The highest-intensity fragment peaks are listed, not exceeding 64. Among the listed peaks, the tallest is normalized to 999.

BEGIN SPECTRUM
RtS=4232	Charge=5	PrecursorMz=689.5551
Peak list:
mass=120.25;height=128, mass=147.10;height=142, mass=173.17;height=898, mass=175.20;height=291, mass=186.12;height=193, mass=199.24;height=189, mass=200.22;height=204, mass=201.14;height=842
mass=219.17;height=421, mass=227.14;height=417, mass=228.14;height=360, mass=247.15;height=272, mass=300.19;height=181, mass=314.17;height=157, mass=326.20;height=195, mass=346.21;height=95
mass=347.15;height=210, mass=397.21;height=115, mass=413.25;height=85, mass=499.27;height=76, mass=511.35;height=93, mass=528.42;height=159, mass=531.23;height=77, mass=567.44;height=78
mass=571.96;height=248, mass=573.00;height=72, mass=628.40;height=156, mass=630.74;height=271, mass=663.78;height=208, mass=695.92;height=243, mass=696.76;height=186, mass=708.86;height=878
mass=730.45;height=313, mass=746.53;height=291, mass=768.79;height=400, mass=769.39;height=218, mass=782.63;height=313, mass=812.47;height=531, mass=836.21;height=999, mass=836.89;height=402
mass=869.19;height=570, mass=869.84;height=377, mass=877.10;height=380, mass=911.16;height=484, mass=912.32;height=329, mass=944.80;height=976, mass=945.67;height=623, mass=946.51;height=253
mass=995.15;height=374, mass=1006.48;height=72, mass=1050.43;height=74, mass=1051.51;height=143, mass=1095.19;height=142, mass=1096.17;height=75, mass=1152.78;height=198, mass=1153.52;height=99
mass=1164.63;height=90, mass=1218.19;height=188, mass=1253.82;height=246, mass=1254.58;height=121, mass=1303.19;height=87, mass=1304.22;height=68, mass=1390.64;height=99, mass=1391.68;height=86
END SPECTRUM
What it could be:
#1 SLVQANPEVAMDSIVHMTQHISPTQRAEVVR 99%
Modifications: none; Precursor error: -1.7 ppm; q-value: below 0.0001; Measured neutral mass: 3442.739 Da
Peak labels: 175.20 y1 | 528.42 y9 2+ | 571.96 y10 2+ | 877.10 y15 2+ | 630.74 y16 3+ | 995.15 y17 2+ | 663.78 y17 3+ | 1051.51 y18 2+ | 1152.78 y20 2+ | 1218.19 y21 2+ | 812.47 y21 3+ | 1253.82 y22 2+ | 836.21 y22 3+ | 1303.19 y23 2+ | 869.19 y23 3+ | 944.80 y25 3+ | 1006.48 y27 3+ | 201.14 b2 | 300.19 b3 | 499.27 b5 | 173.17 a2 | 628.40 y11 2+ or b12 2+ | 730.45 y19 3+ or b20 3+ | 768.79 y20 3+ or b15-H2O 2+ | 1095.19 b20 2+ or y19 2+

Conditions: Digestion of the proteins employed trypsin. Which instrument and fragmentation? Orbitrap Fusion and HCD. MS2 resolution: low (0.5 m/z tolerance).